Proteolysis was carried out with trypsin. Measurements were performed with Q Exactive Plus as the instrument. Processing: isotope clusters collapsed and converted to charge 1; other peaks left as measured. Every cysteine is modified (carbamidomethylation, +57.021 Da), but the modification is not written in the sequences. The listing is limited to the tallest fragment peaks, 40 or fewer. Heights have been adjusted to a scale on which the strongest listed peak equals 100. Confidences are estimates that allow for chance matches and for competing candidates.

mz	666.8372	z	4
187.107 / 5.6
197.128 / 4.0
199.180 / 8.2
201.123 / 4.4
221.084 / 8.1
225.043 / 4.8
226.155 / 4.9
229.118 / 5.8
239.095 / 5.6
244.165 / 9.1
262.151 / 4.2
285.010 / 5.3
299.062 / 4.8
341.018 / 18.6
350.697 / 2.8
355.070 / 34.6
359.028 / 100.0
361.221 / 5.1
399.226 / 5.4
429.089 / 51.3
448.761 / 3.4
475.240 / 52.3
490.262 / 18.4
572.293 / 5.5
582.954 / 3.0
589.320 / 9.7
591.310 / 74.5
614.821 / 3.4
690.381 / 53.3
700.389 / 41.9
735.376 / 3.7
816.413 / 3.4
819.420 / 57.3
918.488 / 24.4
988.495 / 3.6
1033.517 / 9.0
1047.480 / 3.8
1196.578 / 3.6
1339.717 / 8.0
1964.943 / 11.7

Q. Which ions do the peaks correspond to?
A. 591.310 y5, 819.420 y7, 690.381 y6, 475.240 b5, 700.389 b7, 918.488 y8, 490.262 y4, 1964.943 y17, 1033.517 y9, 1339.717 b13, 229.118 b5-H2O++, 187.107 int(VS), 572.293 b6, 399.226 b8++, 361.221 y3, 226.155 int(PK), 201.123 int(VT), 262.151 y2, 197.128 int(PV), 1196.578 y10, 816.413 b15++, 448.761 b9++, 582.954 b16+++, 350.697 b7++

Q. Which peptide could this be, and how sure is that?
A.
1. RGFGGPKPVEEGKEYDVEVTEVSR, very high

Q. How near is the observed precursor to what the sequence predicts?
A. Calc. m/z 666.8371, error +0.2 ppm.

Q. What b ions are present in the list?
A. b5, b6, b7, b8, b9, b13, b15 and b16.

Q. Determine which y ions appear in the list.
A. y2, y3, y4, y5, y6, y7, y8, y9, y10 and y17.